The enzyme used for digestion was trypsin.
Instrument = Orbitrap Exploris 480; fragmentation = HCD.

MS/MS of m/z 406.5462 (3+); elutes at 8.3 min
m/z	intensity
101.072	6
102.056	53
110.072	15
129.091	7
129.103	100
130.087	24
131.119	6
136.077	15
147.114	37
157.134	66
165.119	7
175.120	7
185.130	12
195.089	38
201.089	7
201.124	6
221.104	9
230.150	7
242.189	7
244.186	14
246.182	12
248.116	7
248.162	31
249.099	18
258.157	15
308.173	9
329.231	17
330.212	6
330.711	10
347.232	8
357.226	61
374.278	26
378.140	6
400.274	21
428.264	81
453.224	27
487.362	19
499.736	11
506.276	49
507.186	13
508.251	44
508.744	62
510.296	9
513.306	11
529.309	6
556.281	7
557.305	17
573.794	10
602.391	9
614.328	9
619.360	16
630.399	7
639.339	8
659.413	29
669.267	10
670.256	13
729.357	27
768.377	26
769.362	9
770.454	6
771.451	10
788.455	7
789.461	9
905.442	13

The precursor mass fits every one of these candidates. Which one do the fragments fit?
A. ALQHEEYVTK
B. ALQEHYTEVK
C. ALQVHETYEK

The answer is A.

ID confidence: firm, 99%
Fragment assignments:
147.114 y1
248.162 y2
347.232 y3
510.296 y4
639.339 y5
768.377 y6
905.442 y7
453.224 y7^2
573.794 y9^2
185.130 b2
129.103 y1-H2O
130.087 y1-NH3
230.150 y2-H2O
508.251 y8-H2O^2
508.744 y8-NH3^2
157.134 a2
101.072 Q immonium
102.056 E immonium
110.072 H immonium
136.077 Y immonium